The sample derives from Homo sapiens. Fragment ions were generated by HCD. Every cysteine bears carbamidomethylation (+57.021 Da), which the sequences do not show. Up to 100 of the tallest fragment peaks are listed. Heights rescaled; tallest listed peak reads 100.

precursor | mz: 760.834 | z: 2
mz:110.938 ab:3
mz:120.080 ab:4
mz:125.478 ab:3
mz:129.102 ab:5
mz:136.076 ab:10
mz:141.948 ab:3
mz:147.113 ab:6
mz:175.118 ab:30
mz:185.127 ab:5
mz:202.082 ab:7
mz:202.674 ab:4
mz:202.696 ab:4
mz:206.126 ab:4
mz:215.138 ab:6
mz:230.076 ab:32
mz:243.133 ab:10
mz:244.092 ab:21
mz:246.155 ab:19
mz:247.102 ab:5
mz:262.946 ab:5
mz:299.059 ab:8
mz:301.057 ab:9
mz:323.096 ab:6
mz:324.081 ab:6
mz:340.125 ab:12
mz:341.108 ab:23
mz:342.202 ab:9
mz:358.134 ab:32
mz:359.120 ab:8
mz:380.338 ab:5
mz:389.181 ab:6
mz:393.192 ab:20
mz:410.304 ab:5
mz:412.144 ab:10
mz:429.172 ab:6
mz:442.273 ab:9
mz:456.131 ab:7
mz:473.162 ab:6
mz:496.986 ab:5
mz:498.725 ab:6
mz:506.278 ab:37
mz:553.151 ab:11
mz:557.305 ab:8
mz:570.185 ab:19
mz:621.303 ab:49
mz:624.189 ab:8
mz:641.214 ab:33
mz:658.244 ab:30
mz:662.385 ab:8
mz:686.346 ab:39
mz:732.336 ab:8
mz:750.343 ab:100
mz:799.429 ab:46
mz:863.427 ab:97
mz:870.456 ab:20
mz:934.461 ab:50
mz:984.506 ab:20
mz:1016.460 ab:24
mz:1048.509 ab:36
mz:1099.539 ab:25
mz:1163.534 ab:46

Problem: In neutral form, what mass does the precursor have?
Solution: Result 1519.653 Da; calc: (m/z − 1.00728) × 2.

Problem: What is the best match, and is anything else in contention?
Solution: NDQDNALEDLM(ox)AR (0.99)

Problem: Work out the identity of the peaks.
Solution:
y1 175.12
internal AL 185.13
a2 202.08
internal LE-CO 215.14
b2 230.08
internal LE 243.13
internal DQ 244.09
y2 246.16
b3-H2O 340.13
b3-NH3 341.11
b3 358.13
internal DQD 359.12
y3 393.19
internal QDNA 429.17
b4-NH3 456.13
b4 473.16
y4 506.28
y5-CH4SO 557.31
b5-NH3 570.19
y5 621.30
b6-NH3 641.21
b6 658.24
y6-CH4SO 686.35
y6-H2O 732.34
y6 750.34
y7-CH4SO 799.43
y7 863.43
y8 934.46
y9-CH4SO 984.51
y9 1048.51
y10-CH4SO 1099.54
y10 1163.53

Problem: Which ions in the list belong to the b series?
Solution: b2, b3, b4 and b6.